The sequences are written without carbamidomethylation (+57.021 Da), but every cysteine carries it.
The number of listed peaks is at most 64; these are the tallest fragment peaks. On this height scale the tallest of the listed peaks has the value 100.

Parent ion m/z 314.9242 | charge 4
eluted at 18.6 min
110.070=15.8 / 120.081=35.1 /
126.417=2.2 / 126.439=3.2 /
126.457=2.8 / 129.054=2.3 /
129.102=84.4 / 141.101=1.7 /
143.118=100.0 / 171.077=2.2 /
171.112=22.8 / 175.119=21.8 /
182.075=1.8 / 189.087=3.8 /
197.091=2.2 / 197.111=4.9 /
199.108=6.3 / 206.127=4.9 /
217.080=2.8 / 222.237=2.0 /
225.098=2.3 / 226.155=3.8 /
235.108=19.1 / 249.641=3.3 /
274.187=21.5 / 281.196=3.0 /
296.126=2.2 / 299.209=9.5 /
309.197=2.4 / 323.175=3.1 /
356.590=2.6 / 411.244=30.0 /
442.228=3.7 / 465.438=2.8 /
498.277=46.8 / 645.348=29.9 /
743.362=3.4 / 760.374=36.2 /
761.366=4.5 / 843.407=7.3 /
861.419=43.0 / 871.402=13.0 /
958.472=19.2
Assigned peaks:
  175.119 y1 +R
  274.187 y2 +V
  411.244 y3 +H
  206.127 y3²⁺
  498.277 y4 +S
  249.641 y4²⁺
  645.348 y5 +F
  323.175 y5²⁺
  760.374 y6 +D
  861.419 y7 +T
  958.472 y8 +P
  171.112 b2 +GI
  299.209 b3 +K
  843.407 y7-H2O
  281.196 b3-H2O
  141.101 b3-H2O²⁺
  143.118 a2
  189.087 internal TD-CO
  199.108 internal PT
  217.080 internal TD
  225.098 internal SH
  226.155 internal KP
  235.108 internal FS
  442.228 internal KPTD
  110.070 Imm-H
  120.081 Imm-F
Best hit: GIKPTDFSHVR (0.99)
Molecular formula: C56H89N17O16 | Theoretical neutral mass: 1255.6673 Da | Mass error: +0.3 ppm | Explained intensity: 78% | Backbone bonds with an ion: 9 of 10 | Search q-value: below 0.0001 | Order not shown by the fragments: G1-I2

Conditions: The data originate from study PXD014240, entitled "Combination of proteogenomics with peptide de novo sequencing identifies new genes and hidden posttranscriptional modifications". Organism(s): Sordaria macrospora. Conditions of this sample: strain: R19027 (wild type); genotype: wild type; genome: PRJNA391581; material: mycelium; time: 7 days; medium: BMM liquid medium; method: trypsin digestion, pH 8. The enzyme used for digestion was trypsin.